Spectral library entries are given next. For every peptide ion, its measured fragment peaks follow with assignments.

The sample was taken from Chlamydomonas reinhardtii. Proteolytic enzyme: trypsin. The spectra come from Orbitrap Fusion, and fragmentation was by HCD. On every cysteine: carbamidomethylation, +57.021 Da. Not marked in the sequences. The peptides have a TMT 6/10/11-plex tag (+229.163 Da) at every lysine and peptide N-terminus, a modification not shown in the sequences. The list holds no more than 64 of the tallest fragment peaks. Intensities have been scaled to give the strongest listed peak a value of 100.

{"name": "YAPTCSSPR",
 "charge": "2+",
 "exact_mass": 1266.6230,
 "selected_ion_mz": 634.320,
 "mz_values": [133.043, 158.093, 173.150, 175.119, 228.098, 230.171, 232.075, 255.146, 272.172, 317.142, 333.123, 335.150, 342.177, 359.205, 365.239, 393.235, 400.712, 415.218, 424.226, 436.278, 446.243, 464.272, 533.282, 536.226, 588.816, 589.326, 602.375, 604.320, 606.268, 612.312, 616.245, 619.316, 625.316, 644.363, 660.351, 661.339, 662.363, 690.300, 707.312, 731.403, 732.410, 734.327, 759.420, 760.408, 787.349, 794.411, 804.370, 822.405, 829.429, 847.442, 875.406, 881.434, 891.425, 909.438, 918.481, 965.395, 968.477, 978.459, 996.469, 1038.470, 1095.499, 1110.505, 1112.518, 1113.516],
 "intensity_values": [14, 4, 5, 13, 7, 49, 4, 43, 12, 8, 4, 7, 6, 4, 20, 43, 4, 6, 4, 13, 15, 49, 5, 7, 8, 4, 12, 11, 4, 15, 5, 22, 20, 4, 12, 44, 20, 4, 4, 6, 9, 16, 7, 23, 10, 5, 62, 10, 12, 10, 51, 5, 5, 14, 10, 12, 10, 7, 29, 26, 7, 47, 62, 100],
 "ann": ["immonium C(cam)", "y1-NH3", "", "y1", "", "tag ion", "", "y2-NH3", "y2", "", "", "", "y3-NH3", "y3", "a1", "b1", "", "", "", "a2", "", "b2", "", "", "", "", "", "", "y5", "", "", "", "precursor-H2O++", "b4-H2O", "", "", "", "", "y6", "", "", "", "", "", "y7-NH3", "a5", "y7", "b5", "", "", "y8", "", "b6-H2O", "b6", "", "", "a7", "b7-H2O", "b7", "", "", "", "", ""]}
Confidence: 99%

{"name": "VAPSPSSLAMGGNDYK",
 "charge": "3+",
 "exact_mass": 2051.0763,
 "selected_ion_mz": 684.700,
 "mz_values": [173.466, 229.118, 230.170, 239.095, 248.181, 259.093, 347.208, 355.071, 358.163, 359.030, 373.201, 376.276, 395.733, 400.275, 408.718, 410.233, 419.240, 427.182, 429.089, 444.262, 458.254, 475.777, 492.789, 522.777, 539.339, 551.854, 584.364, 587.304, 616.375, 646.326, 651.892, 654.370, 667.418, 687.412, 699.356, 715.396, 722.931, 745.394, 756.380, 768.424, 772.470, 790.458, 816.432, 825.427, 837.473, 855.478, 882.452, 885.417, 887.508, 897.535, 915.502, 925.536, 945.563, 956.450, 968.568, 984.569, 1013.496, 1039.597, 1044.552, 1045.535, 1069.546, 1084.529, 1102.697, 1173.582],
 "intensity_values": [16, 11, 33, 10, 10, 13, 13, 17, 8, 26, 11, 46, 13, 9, 23, 10, 10, 24, 16, 11, 18, 8, 13, 14, 30, 100, 31, 8, 22, 15, 40, 9, 9, 47, 11, 12, 55, 38, 8, 15, 25, 16, 87, 18, 30, 27, 48, 14, 16, 15, 45, 25, 10, 28, 8, 29, 18, 12, 14, 9, 21, 14, 13, 24],
 "ann": ["", "", "tag ion", "", "", "", "", "", "", "", "", "y1", "", "b2", "", "", "", "", "", "", "", "", "", "", "y2", "", "b4", "", "", "", "", "y3", "", "", "", "", "", "", "", "", "", "", "", "y5", "b7-H2O", "b7", "y6", "", "", "", "", "", "", "", "b8", "", "y7", "b9", "", "", "", "y8", "", ""]}
Confidence: 99%

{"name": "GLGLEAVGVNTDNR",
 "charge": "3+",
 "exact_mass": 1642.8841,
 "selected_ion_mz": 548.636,
 "mz_values": [102.055, 120.080, 143.118, 157.097, 171.112, 173.477, 175.119, 216.098, 228.134, 230.171, 271.142, 272.138, 285.694, 289.162, 298.172, 301.139, 301.631, 340.720, 350.215, 354.716, 362.730, 376.279, 385.734, 387.165, 390.234, 400.276, 404.190, 416.806, 425.752, 435.269, 457.298, 505.238, 542.389, 570.382, 585.230, 595.343, 601.269, 602.254, 619.280, 671.429, 698.421, 699.425, 701.307, 708.435, 718.349, 740.337, 741.327, 742.469, 744.470, 752.451, 757.357, 758.345, 769.460, 770.462, 775.370, 779.468, 813.473, 841.533, 850.503, 857.408, 869.530, 874.439, 926.553, 945.477],
 "intensity_values": [6, 1, 4, 3, 1, 2, 4, 2, 1, 3, 1, 2, 4, 23, 2, 2, 2, 2, 7, 5, 1, 3, 6, 1, 10, 3, 4, 1, 4, 1, 21, 10, 5, 32, 1, 2, 3, 9, 45, 6, 3, 84, 2, 2, 18, 1, 1, 6, 5, 2, 4, 10, 3, 90, 100, 2, 1, 2, 3, 1, 9, 14, 23, 7],
 "ann": ["immonium E", "", "internal-LG-CO", "internal-VG", "internal-LG", "", "y1", "internal-NT", "internal-AVG", "tag ion", "internal-GVN", "y2-NH3", "", "y2", "", "y5-H2O++", "y5-NH3++", "", "", "", "", "", "", "y3-NH3", "", "b2", "y3", "", "", "", "b3", "y4", "a4", "b4", "", "", "y5-H2O", "y5-NH3", "y5", "a5", "", "b5", "", "", "y6", "", "", "a6", "", "b6-H2O", "y7-H2O", "y7-NH3", "", "b6", "y7", "", "", "a7", "", "y8-NH3", "b7", "y8", "b8", "y9"]}
Confidence: 99%